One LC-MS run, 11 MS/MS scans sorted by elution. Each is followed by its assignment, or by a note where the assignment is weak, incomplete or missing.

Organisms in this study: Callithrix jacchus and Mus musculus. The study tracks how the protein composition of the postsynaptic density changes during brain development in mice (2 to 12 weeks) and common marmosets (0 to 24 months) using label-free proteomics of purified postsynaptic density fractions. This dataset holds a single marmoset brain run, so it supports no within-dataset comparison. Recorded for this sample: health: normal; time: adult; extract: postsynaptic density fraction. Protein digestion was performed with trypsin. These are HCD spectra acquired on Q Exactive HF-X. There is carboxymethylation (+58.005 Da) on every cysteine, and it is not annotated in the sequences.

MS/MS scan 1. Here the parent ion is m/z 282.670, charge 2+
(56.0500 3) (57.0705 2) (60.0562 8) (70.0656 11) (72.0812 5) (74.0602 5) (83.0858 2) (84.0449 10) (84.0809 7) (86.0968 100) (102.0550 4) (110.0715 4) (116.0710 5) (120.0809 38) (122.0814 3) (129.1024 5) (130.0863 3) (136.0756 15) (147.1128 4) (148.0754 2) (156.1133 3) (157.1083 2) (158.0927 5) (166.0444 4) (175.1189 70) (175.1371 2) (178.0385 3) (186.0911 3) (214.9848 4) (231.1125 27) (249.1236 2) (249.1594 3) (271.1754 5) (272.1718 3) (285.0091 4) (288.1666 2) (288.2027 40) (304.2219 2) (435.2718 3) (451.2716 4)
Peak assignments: none made
First choice: unidentified
Measured neutral mass: 563.325 Da

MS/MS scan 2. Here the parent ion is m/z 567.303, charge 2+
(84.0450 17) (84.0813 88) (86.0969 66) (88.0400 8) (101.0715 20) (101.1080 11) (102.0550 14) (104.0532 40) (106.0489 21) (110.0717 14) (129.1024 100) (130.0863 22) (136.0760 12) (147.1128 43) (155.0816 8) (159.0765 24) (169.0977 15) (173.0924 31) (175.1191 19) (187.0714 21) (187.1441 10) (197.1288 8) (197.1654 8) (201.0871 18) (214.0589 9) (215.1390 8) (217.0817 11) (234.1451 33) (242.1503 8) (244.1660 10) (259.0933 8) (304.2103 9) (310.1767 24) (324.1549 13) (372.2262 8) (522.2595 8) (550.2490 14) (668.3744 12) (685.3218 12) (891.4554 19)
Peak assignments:
147.11  y1
234.15  y2
201.09  b2
129.10  y1-H2O
130.09  y1-NH3
173.09  a2
84.05  immonium E-H2O
84.08  immonium K-NH3
86.10  immonium L/I
101.11  immonium K
102.06  immonium E
First choice: AEELRPGFSK (low)
Measured neutral mass: 1132.591 Da

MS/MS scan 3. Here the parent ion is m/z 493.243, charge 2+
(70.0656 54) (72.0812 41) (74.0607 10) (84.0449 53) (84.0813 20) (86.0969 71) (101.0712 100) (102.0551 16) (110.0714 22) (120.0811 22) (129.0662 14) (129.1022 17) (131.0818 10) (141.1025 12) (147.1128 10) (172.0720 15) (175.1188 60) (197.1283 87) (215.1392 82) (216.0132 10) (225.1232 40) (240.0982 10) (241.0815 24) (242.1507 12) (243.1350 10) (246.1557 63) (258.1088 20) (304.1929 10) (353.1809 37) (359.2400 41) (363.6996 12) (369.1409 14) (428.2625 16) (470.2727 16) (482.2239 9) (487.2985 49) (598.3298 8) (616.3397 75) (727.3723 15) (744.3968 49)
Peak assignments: none made
First choice: unassigned
Measured neutral mass: 984.471 Da

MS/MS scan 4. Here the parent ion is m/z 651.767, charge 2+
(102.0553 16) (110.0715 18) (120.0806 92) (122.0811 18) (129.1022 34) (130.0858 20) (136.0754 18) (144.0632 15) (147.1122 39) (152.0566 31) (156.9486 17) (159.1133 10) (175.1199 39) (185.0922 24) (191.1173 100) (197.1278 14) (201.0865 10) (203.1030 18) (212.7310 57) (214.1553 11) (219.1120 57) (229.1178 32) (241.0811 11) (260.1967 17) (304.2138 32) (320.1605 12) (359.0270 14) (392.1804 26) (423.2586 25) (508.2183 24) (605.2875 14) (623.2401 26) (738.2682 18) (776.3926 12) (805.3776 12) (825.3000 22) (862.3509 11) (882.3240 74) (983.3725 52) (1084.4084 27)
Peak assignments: none made
First choice: no reliable match
Measured neutral mass: 1301.519 Da

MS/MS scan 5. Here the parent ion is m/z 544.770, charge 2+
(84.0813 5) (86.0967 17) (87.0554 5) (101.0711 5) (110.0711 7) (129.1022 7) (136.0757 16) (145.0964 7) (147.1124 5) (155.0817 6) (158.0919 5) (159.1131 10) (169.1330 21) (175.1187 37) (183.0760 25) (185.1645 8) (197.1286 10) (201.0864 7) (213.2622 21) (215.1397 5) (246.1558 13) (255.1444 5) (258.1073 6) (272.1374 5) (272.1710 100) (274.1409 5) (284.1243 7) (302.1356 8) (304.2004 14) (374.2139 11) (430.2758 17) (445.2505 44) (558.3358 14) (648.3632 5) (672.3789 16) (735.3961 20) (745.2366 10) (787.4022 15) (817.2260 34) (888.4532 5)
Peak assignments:
175.12  y1
272.17  y2
787.40  y7
888.45  y8
201.09  b2
302.14  b3
158.09  y1-NH3
255.14  y2-NH3
183.08  b2-H2O
284.12  b3-H2O
274.14  a3
84.08  immonium K-NH3
87.06  immonium N
First choice: AETNTGKDPR (low)
Measured neutral mass: 1087.525 Da

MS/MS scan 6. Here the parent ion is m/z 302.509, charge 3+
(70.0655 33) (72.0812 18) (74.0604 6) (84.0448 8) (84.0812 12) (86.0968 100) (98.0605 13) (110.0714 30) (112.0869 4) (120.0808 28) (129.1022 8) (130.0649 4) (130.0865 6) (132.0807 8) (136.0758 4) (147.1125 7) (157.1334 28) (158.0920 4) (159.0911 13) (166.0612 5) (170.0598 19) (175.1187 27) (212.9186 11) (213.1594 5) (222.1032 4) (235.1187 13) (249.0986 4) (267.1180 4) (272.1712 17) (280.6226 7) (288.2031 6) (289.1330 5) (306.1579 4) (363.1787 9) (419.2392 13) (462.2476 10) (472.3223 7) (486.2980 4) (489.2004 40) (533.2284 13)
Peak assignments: none made
First choice: no confident match
Measured neutral mass: 904.505 Da

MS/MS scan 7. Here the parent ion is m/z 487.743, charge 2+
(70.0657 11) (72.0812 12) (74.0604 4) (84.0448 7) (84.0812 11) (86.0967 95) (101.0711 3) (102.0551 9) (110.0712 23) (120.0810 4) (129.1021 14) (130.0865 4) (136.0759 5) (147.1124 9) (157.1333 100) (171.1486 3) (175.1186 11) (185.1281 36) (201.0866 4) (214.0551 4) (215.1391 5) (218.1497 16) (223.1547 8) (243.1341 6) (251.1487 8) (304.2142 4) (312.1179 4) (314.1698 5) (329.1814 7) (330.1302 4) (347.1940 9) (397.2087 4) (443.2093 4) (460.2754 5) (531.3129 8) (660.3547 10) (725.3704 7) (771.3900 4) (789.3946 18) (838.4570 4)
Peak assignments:
147.11  y1
218.15  y2
347.19  y3
460.28  y4
201.09  b2
330.13  b3
129.10  y1-H2O
130.09  y1-NH3
329.18  y3-H2O
312.12  b3-H2O
102.06  a1
314.17  internal LEA
84.04  immonium E-H2O
84.08  immonium K-NH3
86.10  immonium L/I
101.07  immonium Q
First choice: EAEGQLEAK (fairly high)
Mods: none | Elemental formula: C40H67N11O17 | Protein match: Prolactin regulatory element-binding protein (PREB, F7IJ32) | Measured neutral mass: 973.471 Da

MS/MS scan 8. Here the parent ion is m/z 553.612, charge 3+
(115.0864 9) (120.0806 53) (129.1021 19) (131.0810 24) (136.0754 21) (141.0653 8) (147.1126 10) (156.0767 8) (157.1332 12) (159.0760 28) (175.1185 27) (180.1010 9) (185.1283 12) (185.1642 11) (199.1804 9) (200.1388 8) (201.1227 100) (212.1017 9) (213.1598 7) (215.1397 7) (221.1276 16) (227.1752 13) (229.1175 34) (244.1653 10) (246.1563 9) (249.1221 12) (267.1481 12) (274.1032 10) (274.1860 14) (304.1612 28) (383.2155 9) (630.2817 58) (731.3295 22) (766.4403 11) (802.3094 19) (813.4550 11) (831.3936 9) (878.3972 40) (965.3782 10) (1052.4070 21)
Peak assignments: none made
First choice: unassigned
Measured neutral mass: 1657.814 Da

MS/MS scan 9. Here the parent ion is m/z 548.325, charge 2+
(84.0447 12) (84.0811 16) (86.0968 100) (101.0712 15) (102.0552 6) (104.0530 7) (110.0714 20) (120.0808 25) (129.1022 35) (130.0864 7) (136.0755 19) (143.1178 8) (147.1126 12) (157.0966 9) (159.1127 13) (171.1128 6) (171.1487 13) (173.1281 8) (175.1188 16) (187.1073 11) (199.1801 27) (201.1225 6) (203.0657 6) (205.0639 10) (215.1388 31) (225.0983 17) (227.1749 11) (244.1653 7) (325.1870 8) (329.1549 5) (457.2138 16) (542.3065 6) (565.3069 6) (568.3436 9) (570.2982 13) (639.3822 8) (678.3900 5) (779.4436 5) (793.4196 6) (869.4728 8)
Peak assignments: none made
First choice: no reliable match
Measured neutral mass: 1094.635 Da

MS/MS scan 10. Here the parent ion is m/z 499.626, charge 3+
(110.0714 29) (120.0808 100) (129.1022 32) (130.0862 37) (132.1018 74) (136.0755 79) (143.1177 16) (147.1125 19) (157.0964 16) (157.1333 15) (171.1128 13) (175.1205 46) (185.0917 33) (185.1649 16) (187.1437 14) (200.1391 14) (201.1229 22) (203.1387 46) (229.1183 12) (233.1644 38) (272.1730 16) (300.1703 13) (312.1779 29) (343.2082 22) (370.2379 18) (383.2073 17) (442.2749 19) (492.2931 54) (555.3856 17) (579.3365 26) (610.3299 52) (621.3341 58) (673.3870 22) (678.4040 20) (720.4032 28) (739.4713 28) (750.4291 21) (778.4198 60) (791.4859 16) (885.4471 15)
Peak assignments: none made
First choice: none found
Measured neutral mass: 1495.856 Da

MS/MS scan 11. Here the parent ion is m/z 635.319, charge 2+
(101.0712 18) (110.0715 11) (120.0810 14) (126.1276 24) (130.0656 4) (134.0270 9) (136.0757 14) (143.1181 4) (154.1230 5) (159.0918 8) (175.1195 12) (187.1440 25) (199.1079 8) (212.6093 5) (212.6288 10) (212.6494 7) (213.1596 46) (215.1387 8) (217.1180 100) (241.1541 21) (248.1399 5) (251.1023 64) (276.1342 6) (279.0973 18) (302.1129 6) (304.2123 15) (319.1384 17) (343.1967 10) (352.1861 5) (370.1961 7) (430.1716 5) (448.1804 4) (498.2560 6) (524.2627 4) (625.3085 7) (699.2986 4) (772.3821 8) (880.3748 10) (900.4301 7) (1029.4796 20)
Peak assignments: none made
First choice: unknown
Measured neutral mass: 1268.623 Da